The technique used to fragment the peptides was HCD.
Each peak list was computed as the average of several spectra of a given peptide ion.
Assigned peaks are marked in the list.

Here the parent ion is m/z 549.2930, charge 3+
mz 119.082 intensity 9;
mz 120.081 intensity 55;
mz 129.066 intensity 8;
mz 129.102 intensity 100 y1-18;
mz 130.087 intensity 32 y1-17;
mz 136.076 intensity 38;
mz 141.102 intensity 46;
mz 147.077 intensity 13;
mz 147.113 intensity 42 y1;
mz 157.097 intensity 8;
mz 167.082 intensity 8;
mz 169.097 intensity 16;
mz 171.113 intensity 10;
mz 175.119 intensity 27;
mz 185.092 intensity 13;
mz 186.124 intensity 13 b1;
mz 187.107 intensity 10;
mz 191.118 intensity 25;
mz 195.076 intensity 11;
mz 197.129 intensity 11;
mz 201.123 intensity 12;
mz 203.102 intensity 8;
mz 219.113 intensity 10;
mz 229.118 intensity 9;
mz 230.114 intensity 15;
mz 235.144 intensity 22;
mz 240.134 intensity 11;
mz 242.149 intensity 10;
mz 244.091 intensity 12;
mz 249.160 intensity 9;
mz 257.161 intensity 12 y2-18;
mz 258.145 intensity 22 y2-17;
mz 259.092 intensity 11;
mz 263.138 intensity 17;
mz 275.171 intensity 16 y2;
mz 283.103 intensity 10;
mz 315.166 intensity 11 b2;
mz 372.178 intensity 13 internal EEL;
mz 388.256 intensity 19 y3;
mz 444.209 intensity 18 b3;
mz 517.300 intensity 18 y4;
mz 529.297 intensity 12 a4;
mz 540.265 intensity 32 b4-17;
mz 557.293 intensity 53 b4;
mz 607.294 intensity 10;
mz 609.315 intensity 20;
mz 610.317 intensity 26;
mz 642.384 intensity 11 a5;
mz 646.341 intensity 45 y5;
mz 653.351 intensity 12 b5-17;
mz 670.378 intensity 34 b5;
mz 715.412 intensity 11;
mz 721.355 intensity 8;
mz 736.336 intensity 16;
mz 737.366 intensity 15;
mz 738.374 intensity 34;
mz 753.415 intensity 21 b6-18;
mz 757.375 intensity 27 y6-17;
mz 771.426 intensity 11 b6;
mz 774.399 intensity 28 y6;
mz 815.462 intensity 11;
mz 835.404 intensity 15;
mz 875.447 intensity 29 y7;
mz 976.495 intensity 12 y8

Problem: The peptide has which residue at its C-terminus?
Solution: Lysine (K)

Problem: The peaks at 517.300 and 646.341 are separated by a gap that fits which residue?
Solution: The residue matching the gap of 129.041 is glutamate (E), residue mass 129.043.

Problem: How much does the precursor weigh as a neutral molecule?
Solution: 1644.857 Da, from (m/z − 1.00728) × 3.

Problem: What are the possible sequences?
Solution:
1) [+57.0215]-KEELLTTQEELQK, fairly high, 90%
2) K[+57.0215]EELLTTQEELQK, very low, 5%
Too few site-determining ions to place the modification firmly.

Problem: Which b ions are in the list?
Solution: b1, b2, b3, b4, b5 and b6.

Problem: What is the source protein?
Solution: Transcription termination factor Rho (rho, P0AG30), residues 367 to 379.

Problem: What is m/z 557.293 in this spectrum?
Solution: The ion observed at m/z 557.293 is b4. It represents the first 4 residues (KEEL), charge 1+.